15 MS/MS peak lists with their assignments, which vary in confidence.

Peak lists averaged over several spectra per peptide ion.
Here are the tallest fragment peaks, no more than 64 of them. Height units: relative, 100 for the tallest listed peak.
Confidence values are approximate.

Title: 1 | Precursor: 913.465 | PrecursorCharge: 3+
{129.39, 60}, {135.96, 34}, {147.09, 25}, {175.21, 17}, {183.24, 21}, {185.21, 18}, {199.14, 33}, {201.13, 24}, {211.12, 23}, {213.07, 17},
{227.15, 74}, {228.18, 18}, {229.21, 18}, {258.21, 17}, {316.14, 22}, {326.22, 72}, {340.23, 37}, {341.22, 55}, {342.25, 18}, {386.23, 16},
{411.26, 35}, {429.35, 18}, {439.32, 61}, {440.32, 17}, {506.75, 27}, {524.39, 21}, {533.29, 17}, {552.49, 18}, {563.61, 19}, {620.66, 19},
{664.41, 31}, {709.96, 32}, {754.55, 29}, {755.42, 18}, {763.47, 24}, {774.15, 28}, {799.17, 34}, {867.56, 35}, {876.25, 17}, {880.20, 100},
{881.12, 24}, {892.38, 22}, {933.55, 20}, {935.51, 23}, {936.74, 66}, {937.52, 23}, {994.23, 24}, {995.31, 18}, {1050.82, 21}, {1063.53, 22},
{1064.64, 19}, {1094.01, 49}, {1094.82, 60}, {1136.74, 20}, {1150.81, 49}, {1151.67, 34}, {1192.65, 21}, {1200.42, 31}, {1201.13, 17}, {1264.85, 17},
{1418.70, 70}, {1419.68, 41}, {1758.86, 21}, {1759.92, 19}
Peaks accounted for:
y1 147.09
y4 533.29
y5 664.41
y6 763.47
y8 935.51
y10 1063.53
y11 1192.65
y13 1418.70
y16 1758.86
y16++ 880.20
y17++ 936.74
y18++ 994.23
y19++ 1050.82
y20++ 1094.01
y21++ 1150.81
y22++ 1200.42
y23++ 1264.85
b2 211.12
b3 340.23
b4 439.32
b5 552.49
b8 867.56
y2-NH3 258.21
y3-H2O 386.23
a2 183.24
a5 524.39
b14++ or y14++ 774.15
b4 iso1 440.32
y13 iso1 1419.68
y16 iso1 1759.92
Possible identities:
1) IPEVISLDIPDKPEEGATAVMEEQK (confidence 0.99)

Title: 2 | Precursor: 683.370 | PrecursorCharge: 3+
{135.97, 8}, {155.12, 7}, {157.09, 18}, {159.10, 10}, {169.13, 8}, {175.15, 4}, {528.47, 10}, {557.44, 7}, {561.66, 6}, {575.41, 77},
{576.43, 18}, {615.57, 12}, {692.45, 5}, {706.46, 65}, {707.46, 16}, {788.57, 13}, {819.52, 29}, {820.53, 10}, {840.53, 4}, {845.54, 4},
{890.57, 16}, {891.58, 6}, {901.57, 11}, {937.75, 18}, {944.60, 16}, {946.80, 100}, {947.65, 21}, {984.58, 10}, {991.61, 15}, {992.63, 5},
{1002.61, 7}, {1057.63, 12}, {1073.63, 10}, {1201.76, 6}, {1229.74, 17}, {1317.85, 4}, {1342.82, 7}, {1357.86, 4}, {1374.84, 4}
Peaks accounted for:
y7 575.41
y8 706.46
y9 819.52
y10 890.57
y11 991.61
y15 1357.86
y20++ 946.80
b2 157.09
b8 788.57
b9 845.54
b10 944.60
b11 1057.63
b13 1229.74
b13++ 615.57
b14 1342.82
y7-H2O 557.44
y20-H2O++ 937.75
a13 1201.76
y7 iso1 576.43
y8 iso1 707.46
y9 iso1 820.53
y10 iso1 891.58
y11 iso1 992.63
Possible identities:
1) GVSGSFRPGVLTALMGVSGAGK (confidence 0.90)

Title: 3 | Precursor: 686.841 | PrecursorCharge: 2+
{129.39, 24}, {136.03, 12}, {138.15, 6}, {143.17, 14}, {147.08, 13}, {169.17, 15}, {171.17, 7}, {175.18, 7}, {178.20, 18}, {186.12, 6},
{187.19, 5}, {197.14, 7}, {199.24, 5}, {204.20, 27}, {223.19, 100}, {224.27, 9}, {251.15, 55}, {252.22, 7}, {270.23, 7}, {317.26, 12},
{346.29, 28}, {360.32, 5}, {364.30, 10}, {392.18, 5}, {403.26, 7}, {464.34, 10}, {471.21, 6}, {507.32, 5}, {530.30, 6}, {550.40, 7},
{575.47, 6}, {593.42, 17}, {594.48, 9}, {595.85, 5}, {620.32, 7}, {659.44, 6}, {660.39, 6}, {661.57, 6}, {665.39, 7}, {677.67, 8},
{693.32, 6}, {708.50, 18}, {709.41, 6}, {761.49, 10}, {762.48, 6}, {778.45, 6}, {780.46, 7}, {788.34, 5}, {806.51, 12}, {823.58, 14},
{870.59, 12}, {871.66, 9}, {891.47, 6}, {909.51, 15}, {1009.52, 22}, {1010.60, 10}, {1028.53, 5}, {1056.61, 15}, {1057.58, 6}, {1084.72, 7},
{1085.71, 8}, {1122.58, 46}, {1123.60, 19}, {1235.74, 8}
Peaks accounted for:
y1 147.08
y2 204.20
y3 317.26
y4 464.34
y5 593.42
y6 708.50
y7 823.58
y9 1009.52
y10 1122.58
y11 1235.74
b2 251.15
b3 364.30
b5 550.40
b6 665.39
b7 780.46
b8 909.51
b9 1056.61
y2-H2O 186.12
y5-H2O 575.47
y7-NH3 806.51
b3-H2O 346.29
b4-H2O 403.26
b8-H2O 891.47
a2 223.19
a9 1028.53
precursor-H2O++ 677.67
y5 iso1 594.48
y6 iso1 709.41
y9 iso1 1010.60
b9 iso1 1057.58
y10 iso1 1123.60
Possible identities:
1) HIIGEN[+0.9840]DEFIGK (confidence 0.99)

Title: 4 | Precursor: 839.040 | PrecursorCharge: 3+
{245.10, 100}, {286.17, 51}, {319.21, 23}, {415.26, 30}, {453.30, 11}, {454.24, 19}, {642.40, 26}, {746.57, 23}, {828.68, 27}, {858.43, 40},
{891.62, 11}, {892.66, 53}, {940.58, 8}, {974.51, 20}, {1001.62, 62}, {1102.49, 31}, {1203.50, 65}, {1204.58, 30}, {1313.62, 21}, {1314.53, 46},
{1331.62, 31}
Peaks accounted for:
y3 319.21
y6 642.40
y8 858.43
y10 1102.49
y11 1203.50
y12 1331.62
y18++ 1001.62
b3 286.17
b4 415.26
y12-H2O 1313.62
y12-NH3 1314.53
y16-H2O++ 892.66
y11 iso1 1204.58
Possible identities:
1) GIDEVSLQQDVQTEDSEDHADGK (confidence 0.90)

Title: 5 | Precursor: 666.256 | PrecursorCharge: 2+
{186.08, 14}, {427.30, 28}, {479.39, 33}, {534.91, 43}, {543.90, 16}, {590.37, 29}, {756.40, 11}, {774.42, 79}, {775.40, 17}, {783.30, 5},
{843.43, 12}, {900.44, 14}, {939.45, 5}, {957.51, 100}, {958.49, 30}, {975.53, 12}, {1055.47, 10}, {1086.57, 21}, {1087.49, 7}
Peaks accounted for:
y3 427.30
y4 590.37
y6 774.42
y9 1055.47
y6-H2O 756.40
y7-H3PO4 843.43
y8-H3PO4 900.44
y9-H3PO4 957.51
y9-H3PO4++ 479.39
y10-H3PO4 1086.57
y10-H3PO4++ 543.90
y6 iso1 775.40
y9-H3PO4 iso1 958.49
y10-H3PO4 iso1 1087.49
Possible identities:
1) FEGGS[+79.9663]PSYHDR (confidence 0.98)

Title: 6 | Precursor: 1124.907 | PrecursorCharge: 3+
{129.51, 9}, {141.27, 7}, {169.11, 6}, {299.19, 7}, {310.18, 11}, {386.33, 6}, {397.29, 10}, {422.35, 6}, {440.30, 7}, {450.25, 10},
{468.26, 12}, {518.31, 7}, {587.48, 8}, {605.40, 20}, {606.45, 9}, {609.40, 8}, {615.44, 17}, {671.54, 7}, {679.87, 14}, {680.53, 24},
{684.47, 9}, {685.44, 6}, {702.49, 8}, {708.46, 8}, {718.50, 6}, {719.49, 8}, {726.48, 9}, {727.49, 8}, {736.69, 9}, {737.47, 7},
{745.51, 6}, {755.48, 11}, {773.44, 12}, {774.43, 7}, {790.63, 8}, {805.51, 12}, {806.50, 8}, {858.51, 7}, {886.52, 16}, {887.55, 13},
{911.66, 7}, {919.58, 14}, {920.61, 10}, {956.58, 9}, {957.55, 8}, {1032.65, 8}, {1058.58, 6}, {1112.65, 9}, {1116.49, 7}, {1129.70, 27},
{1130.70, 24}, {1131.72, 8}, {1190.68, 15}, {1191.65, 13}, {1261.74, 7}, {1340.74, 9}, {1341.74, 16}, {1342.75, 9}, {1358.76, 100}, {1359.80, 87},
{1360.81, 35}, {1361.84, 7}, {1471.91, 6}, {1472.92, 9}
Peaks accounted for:
y4 518.31
y5 605.40
y6 718.50
y7 805.51
y8 919.58
y9 1032.65
y11 1190.68
y12 1261.74
y13 1358.76
y13++ 679.87
y14 1471.91
y14++ 736.69
b10 911.66
b11 1058.58
b12 1129.70
y3-NH3 386.33
y13-H2O 1340.74
y13-NH3 1341.74
b2-NH3 169.11
b12-NH3 1112.65
y5 iso1 606.45
y7 iso1 806.50
y8 iso1 920.61
b12 iso1 1130.70
y11 iso1 1191.65
y13-NH3 iso1 1342.75
y13 iso1 1359.80
Possible identities:
1) GKPSNGGLTVFAPPDSAFSALPAGTLNSLSDQQK (confidence 0.90)

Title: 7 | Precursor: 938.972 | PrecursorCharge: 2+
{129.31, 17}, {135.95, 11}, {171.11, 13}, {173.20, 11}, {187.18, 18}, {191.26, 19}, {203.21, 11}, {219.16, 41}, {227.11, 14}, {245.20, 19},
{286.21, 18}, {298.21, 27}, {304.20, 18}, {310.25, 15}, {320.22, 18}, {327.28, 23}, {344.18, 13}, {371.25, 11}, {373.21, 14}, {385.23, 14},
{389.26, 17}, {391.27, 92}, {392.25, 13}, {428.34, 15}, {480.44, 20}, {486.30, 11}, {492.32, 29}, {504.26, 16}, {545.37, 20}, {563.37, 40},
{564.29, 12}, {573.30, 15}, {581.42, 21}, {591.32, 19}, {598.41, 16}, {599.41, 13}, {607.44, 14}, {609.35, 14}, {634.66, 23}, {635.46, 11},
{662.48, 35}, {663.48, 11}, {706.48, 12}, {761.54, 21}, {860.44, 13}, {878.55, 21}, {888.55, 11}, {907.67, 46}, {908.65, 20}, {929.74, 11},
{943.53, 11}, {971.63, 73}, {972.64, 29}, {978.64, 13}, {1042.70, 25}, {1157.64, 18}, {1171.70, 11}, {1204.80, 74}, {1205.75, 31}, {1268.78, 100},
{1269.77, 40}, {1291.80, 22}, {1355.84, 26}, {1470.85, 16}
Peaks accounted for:
y3 391.27
y4 492.32
y5 563.37
y6 662.48
y7 761.54
y9 971.63
y9++ 486.30
y10 1042.70
y11 1171.70
y12 1268.78
y13 1355.84
y14 1470.85
b2 219.16
b3 320.22
b6 609.35
b7 706.48
y3-H2O 373.21
y5-H2O 545.37
b4-H2O 389.26
b5-H2O 504.26
b6-H2O 591.32
b9-H2O 888.55
a2 191.26
a6 581.42
y3 iso1 392.25
y5 iso1 564.29
y6 iso1 663.48
y9 iso1 972.64
y12 iso1 1269.77
Possible identities:
1) FATSDSPEAPLVVATPM[+15.9949]K (confidence 0.99)

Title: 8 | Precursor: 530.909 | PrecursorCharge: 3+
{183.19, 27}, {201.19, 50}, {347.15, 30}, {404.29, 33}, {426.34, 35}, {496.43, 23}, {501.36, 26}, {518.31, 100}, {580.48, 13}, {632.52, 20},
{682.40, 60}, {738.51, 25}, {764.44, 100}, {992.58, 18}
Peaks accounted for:
y3 404.29
y4 518.31
y4-NH3 501.36
Possible identities:
1) HIHFDIM[+15.9949]YNDNR (confidence 0.60)

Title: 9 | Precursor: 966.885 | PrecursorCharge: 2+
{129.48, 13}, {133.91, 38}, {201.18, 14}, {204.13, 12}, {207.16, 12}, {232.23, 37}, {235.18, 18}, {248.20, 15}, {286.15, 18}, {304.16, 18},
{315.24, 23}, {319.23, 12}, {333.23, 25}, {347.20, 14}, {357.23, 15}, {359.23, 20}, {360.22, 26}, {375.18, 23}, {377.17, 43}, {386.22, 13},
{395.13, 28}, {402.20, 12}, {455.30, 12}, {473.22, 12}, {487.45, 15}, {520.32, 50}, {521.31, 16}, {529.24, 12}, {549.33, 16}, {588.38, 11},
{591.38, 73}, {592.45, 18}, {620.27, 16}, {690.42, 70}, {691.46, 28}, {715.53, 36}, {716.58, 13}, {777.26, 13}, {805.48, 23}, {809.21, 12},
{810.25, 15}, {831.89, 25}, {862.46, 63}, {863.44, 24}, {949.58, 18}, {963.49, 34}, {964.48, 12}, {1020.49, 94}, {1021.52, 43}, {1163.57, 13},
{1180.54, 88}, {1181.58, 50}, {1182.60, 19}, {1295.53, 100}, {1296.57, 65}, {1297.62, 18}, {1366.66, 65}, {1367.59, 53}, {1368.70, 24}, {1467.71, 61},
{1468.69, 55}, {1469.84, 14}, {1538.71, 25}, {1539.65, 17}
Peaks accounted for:
y2 232.23
y3 360.22
y4 520.32
y5 591.38
y6 690.42
y7 805.48
y8 862.46
y9 963.49
y10 1020.49
y11 1180.54
y12 1295.53
y13 1366.66
y14 1467.71
y15 1538.71
b2 235.18
b3 395.13
y11-NH3 1163.57
b3-H2O 377.17
b5-H2O 549.33
b6-H2O 620.27
a2 207.16
y4 iso1 521.31
y5 iso1 592.45
y6 iso1 691.46
y8 iso1 863.44
y9 iso1 964.48
y10 iso1 1021.52
y11 iso1 1181.58
y12 iso1 1296.57
y13 iso1 1367.59
y14 iso1 1468.69
y15 iso1 1539.65
Possible identities:
1) FSC[+57.0215]ATADC[+57.0215]GTGDVAC[+57.0215]QGR (confidence 0.99)

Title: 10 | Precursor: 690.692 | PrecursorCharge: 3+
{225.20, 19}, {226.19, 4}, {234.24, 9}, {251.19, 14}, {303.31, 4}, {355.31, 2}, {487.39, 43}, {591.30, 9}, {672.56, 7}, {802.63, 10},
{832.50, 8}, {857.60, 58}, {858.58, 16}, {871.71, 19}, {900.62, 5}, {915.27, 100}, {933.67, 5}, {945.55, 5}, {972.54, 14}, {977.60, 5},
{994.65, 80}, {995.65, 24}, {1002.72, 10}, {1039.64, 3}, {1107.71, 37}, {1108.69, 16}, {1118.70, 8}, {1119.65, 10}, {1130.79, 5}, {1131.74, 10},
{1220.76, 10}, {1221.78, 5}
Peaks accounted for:
y2 303.31
y4 487.39
y8 857.60
y9 994.65
y10 1107.71
y11 1220.76
y15++ 871.71
y16++ 915.27
y9-NH3 977.60
b2-NH3 225.20
b7-H2O 832.50
b8-H2O 945.55
y8 iso1 858.58
y9 iso1 995.65
y10 iso1 1108.69
y11 iso1 1221.78
Possible identities:
1) IQSYDDQLLHLAADIAQR (confidence 0.90)

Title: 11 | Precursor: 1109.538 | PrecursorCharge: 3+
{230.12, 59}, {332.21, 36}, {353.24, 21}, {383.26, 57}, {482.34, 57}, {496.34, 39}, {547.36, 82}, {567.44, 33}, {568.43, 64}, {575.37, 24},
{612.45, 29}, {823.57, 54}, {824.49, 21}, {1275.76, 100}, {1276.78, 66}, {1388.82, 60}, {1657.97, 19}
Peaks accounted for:
y3 332.21
y5 547.36
y7 823.57
y11 1275.76
y12 1388.82
y15 1657.97
b6 612.45
b5-NH3 482.34
y7 iso1 824.49
y11 iso1 1276.78
Possible identities:
1) GLVDNLFQAPM[+15.9949]GDGTHVAVLSSYDYISQGQK (confidence 0.60)

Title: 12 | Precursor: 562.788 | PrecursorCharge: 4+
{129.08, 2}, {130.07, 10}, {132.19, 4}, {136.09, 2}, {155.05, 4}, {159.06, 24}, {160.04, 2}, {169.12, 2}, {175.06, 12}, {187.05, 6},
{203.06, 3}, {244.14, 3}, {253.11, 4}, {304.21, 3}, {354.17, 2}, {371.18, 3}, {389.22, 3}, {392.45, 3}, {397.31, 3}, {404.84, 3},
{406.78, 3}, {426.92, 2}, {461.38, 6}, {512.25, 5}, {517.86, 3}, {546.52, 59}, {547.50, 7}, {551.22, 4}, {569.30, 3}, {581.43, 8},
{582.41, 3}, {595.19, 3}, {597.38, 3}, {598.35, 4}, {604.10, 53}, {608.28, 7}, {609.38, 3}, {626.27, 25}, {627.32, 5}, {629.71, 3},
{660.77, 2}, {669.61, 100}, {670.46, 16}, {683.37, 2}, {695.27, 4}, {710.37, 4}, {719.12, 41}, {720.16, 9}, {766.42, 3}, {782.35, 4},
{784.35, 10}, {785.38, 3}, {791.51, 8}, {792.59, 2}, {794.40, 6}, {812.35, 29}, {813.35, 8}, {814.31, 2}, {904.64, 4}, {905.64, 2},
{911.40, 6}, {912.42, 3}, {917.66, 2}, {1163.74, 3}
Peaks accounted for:
y1 175.06
y5 581.43
y7++ 404.84
y8++ 461.38
y9++ 517.86
y10++ 546.52
y11++ 604.10
y12++ 669.61
y13++ 719.12
b2 253.11
b5 512.25
b6 569.30
b7 626.27
b8 812.35
b8++ 406.78
b9 911.40
y7-NH3 791.51
y8-NH3 904.64
b6-H2O 551.22
b8-H2O 794.40
a8 784.35
imm W 159.06
y5 iso1 582.41
b7 iso1 627.32
y7-NH3 iso1 792.59
b8 iso1 813.35
y8-NH3 iso1 905.64
b9 iso1 912.42
Possible identities:
1) HDGSDGGWVMDGLIARPLPVR (confidence 0.99)

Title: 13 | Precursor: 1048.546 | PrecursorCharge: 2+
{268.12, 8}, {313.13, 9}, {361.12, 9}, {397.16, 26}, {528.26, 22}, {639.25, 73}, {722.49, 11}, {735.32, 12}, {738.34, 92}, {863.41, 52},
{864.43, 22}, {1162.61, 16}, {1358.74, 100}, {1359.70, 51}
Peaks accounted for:
y8 863.41
y13 1358.74
b5 639.25
b6 738.34
y11 or b10 1162.61
y8 iso1 864.43
y13 iso1 1359.70
Possible identities:
1) IEHMQVPVDIAPVFSTANK (confidence 0.60)

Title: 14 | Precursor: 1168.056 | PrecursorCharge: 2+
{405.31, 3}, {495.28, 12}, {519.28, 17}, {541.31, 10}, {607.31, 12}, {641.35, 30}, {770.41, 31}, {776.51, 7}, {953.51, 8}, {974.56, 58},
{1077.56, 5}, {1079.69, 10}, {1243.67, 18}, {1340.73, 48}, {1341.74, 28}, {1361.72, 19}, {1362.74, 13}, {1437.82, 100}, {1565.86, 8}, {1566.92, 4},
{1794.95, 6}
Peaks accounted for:
y3 405.31
y5 519.28
y8 776.51
y10 974.56
y13 1243.67
y14 1340.73
y15 1437.82
y16 1565.86
y19 1794.95
b5 541.31
b8 770.41
b14 1361.72
y20-H2O++ 953.51
y14 iso1 1341.74
b14 iso1 1362.74
y16 iso1 1566.92
Possible identities:
1) KEPGEGGDQPPPATPTAVSGGEEK (confidence 0.90)

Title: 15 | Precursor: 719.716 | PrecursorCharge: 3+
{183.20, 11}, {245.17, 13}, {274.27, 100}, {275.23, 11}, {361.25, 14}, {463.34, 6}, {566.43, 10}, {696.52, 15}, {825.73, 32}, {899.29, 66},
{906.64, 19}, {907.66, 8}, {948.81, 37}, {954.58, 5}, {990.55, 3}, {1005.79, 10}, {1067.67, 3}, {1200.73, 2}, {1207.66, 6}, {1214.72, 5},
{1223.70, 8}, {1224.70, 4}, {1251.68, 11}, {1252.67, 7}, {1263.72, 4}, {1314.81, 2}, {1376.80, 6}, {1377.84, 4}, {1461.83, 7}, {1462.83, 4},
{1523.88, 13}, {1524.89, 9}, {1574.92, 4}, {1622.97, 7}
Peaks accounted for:
y2 274.27
y6 696.52
y8 906.64
y14++ 825.73
y15++ 899.29
y16++ 948.81
y17++ 1005.79
b3 361.25
b10 1251.68
b12 1461.83
b13 1574.92
y5-NH3 566.43
y9-NH3 990.55
b2-NH3 245.17
a10 1223.70
y8 iso1 907.66
b10 iso1 1252.67
b12 iso1 1462.83
Possible identities:
1) FNVFLEDRETPLLPPDVR (confidence 0.90)

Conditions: Sample species: Zea mays. The fragmentation method was HCD. Fragment m/z values are accurate only to about 0.5.